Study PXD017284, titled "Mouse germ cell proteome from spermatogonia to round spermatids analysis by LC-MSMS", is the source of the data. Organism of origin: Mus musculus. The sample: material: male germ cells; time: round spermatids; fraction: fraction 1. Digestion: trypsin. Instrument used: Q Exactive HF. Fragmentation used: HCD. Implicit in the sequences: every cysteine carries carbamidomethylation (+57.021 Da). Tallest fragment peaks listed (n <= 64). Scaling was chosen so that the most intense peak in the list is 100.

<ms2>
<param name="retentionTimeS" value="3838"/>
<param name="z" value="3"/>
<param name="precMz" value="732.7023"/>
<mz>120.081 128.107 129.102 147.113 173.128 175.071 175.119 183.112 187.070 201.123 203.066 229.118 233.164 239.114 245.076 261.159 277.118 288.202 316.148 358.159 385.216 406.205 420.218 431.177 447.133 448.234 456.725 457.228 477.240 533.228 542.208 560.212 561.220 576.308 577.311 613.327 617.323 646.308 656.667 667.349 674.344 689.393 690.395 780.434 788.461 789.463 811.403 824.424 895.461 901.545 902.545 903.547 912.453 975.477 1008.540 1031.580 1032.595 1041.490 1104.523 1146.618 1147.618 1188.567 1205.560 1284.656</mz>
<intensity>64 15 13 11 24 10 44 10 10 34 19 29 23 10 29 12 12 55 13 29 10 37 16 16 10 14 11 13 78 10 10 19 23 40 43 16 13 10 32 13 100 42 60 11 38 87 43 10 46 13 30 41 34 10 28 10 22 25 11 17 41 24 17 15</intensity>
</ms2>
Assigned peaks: {"175.119": "y1", "288.202": "y2", "617.323": "y5", "674.344": "y6", "811.403": "y7", "406.205": "y7^2", "912.453": "y8", "456.725": "y8^2", "1041.490": "y9", "1188.567": "y10", "656.667": "y17^3", "229.118": "b2", "613.327": "b5", "824.424": "b7", "895.461": "b8", "448.234": "b8^2", "1008.540": "b9", "1284.656": "b11", "201.123": "a2", "385.216": "int DLR", "120.081": "Imm-F"}
Hits:
- LDLRDPNALFETHGAEEIR 99%
Modified residues: none
Formula: C95H150N28O32
Calculated mass: 2195.0971 Da
Precursor error: -5.5 ppm
Matched intensity: 41%
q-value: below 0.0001
Observed mass: 2195.085 Da
Order taken from the database: L1-D2, L3-D5, P6-N7, A15-E17